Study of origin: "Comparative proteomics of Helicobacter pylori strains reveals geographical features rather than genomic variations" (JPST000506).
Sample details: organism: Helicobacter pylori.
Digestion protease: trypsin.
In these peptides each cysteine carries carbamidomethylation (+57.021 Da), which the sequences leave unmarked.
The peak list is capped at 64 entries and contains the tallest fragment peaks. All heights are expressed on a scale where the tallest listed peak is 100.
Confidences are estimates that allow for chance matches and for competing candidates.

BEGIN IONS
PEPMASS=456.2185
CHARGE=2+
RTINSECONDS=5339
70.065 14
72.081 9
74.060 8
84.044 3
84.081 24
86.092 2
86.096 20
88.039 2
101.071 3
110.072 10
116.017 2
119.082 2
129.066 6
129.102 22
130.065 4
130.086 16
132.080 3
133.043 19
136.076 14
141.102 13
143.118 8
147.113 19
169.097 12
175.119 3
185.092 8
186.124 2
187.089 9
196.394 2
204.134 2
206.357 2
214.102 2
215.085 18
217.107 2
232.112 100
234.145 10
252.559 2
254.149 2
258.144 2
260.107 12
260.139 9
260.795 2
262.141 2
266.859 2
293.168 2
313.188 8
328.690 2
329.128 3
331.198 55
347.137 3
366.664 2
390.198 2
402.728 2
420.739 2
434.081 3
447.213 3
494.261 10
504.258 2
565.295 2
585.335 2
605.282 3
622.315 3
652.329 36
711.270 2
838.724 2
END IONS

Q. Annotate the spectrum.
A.
70.065 imm. P
72.081 imm. V
84.081 imm. K-NH3
129.102 y1-H2O
130.086 y1-NH3
133.043 a1
136.076 imm. Y
147.113 y1
185.092 int. PS
232.112 a2
234.145 y2
258.144 int. VSA
260.107 b2
313.188 y3-H2O
329.128 b3-H2O
331.198 y3
347.137 b3
447.213 precursor-H2O++
494.261 y4
565.295 y5
652.329 y6

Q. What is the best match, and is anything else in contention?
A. CVSAYPSK (confidence 99%)

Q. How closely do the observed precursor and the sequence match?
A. The m/z should be 456.2182 in theory, so the error is +0.7 ppm.

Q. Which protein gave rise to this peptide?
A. Pseudaminic acid synthase (pseI, O24980, Helicobacter pylori), residues 172 to 179.

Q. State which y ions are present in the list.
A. y1, y2, y3, y4, y5 and y6.

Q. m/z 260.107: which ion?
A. That's b2 at m/z 260.107, in other words the first 2 residues (CV), charge 1+.